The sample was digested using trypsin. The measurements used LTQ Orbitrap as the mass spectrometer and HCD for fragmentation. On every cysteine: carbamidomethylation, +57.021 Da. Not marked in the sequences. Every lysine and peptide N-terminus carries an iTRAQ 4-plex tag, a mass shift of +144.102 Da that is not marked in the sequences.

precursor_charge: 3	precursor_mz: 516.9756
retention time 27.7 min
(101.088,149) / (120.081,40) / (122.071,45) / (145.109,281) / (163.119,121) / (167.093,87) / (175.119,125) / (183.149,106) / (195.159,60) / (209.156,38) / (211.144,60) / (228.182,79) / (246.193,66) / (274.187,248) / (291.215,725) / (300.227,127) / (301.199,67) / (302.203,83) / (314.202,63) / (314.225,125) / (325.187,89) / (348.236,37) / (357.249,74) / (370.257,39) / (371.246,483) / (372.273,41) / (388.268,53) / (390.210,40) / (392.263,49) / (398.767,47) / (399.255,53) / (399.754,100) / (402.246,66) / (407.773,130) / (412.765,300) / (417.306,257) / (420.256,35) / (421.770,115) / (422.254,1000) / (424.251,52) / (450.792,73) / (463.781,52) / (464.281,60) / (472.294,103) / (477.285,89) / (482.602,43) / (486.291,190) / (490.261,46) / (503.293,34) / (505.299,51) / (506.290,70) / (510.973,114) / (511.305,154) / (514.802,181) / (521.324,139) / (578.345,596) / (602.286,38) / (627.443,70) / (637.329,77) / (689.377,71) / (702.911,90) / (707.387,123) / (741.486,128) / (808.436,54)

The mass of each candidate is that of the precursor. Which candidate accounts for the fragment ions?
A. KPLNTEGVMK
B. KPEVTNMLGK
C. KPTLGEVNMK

Best fit: A
Count of matched b and y ions: 15 for A, 5 for B and 4 for C.

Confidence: high
Labelled peaks:
y1 291.215
y2 422.254
y3 521.324
y4 578.345
y5 707.387
y6 808.436
b1 417.306
b1(2+) 209.156
b3 627.443
b3(2+) 314.225
b4 741.486
b4(2+) 371.246
b5(2+) 421.770
b6(2+) 486.291
b7(2+) 514.802
y1-NH3 274.187
y5-H2O 689.377
b5-H2O(2+) 412.765
b6-H2O(2+) 477.285
b7-NH3(2+) 506.290
p-H2O(3+) 510.973
p-NH3(3+) 511.305
int PL-CO 183.149
int PL 211.144
int PLN 325.187
intact tag 145.109